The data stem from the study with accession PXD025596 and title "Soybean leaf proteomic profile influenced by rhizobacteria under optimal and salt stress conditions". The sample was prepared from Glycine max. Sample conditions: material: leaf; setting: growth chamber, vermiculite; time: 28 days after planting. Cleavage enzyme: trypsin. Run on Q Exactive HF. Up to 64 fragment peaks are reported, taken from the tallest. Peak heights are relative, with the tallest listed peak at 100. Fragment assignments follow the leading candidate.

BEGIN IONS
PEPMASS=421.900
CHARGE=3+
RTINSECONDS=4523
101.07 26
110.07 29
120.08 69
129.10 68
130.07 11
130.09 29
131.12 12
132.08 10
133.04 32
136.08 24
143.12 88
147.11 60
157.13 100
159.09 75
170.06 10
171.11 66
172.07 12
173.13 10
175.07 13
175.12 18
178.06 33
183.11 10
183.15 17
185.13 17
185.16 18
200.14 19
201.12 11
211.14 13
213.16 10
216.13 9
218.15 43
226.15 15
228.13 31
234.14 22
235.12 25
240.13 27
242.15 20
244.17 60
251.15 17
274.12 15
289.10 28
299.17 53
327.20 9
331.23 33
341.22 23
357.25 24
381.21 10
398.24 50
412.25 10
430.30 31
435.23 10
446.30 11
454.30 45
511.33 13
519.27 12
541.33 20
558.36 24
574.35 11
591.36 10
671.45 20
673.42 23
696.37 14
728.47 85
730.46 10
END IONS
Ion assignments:
mz,ion
147.11,y1 +K
244.17,y2 +P
357.25,y3 +L
591.36,y5 +PH
185.13,b2 +AL
129.10,y1-H2O
130.09,y1-NH3
226.15,y2-H2O
157.13,a2
101.07,imm. Q
110.07,imm. H
133.04,imm. C(cam)
Candidate: ALC(cam)QLSPHLPK
Conf.: very strong, 98%
PTMs: carbamidomethylation on C3
Calculated monoisotopic mass: 1262.6805 Da
Explained intensity: 26%
Precursor neutral mass: 1262.678 Da